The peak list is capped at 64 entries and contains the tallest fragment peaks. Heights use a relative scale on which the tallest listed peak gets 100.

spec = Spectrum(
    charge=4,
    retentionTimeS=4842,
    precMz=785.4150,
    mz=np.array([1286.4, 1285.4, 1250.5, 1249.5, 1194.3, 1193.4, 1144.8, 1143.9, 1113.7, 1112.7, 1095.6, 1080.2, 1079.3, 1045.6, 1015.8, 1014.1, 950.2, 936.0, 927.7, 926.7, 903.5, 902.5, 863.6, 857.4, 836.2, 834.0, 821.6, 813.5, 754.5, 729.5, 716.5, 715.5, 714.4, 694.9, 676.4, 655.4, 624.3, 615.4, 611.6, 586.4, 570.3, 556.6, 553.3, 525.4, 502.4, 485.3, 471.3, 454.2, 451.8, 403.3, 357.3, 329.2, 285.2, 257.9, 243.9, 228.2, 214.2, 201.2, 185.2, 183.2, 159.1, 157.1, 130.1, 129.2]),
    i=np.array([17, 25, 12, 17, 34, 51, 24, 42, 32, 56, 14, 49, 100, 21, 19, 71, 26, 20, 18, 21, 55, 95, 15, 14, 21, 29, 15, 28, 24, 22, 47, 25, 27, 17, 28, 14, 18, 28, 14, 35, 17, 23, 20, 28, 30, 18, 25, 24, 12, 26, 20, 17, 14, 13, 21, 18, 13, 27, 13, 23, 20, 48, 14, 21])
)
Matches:
  VGAENVAIVEPSERHFYQPIWTLVGAGAK, confident, 99%
Calculated monoisotopic mass: 3137.6298 Da; Error: +0.3 ppm; Organism: Homo sapiens; Order not fixed by the main ion series: V1-G2, A7-I8, P11-Y17, G25-K29
What each peak is: 157.1 -> b2; 159.1 -> imm. W; 228.2 -> b3; 329.2 -> y4-NH3 or a4; 357.3 -> b4; 403.3 -> y5; 451.8 -> y9^2+; 454.2 -> b5-NH3; 471.3 -> b5; 485.3 -> y6-NH3; 502.4 -> y6; 553.3 -> b6-NH3; 570.3 -> b6; 615.4 -> y7; 624.3 -> b7-NH3; 716.5 -> y8; 754.5 -> b8; 857.4 -> y23^3+; 902.5 -> y9; 903.5 -> y9 isotope; 950.2 -> b17^2+; 1014.1 -> b18^2+ or y28^3+; 1015.8 -> y10; 1079.3 -> y19^2+; 1095.6 -> y11-NH3; 1112.7 -> y11; 1113.7 -> y11 isotope; 1143.9 -> y20^2+; 1193.4 -> y21^2+; 1285.4 -> y23^2+

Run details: Biological source: Homo sapiens. Experimental condition: strain: MDA-MB-231; material: cell lysate; treatment: plated on fibrillar type I collagen; time: 90 min on collagen; extract: anti-GFP immunoprecipitation (GFP-Trap), on-bead digest. Protein cleavage by trypsin. The instrument in this experiment was Orbitrap Fusion; ions were fragmented by HCD. Fragments were measured at unit resolution, so match them within 0.5 m/z.